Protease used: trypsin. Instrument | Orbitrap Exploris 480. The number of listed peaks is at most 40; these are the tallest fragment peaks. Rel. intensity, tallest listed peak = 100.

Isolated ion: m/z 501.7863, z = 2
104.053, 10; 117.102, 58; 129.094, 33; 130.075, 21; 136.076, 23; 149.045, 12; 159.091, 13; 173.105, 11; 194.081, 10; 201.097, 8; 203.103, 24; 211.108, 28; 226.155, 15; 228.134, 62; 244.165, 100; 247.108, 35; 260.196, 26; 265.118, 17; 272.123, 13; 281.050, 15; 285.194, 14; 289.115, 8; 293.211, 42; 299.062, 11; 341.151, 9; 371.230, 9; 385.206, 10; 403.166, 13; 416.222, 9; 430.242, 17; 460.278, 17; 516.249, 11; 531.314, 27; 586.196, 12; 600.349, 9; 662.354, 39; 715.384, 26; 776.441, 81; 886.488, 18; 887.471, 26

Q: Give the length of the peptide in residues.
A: A total of 9 residues.

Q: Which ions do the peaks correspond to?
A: imm M 104.053; b2-17 211.108; b2 228.134; y2 260.196; int. AAE 272.123; y3-18 371.230; int. AAEL 385.206; int. MAAE 403.166; y4 460.278; y5 531.314; y6 662.354

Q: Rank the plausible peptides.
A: VQLMAAELK
Estimated confidence: 99%
Other candidates: none

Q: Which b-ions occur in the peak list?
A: b2.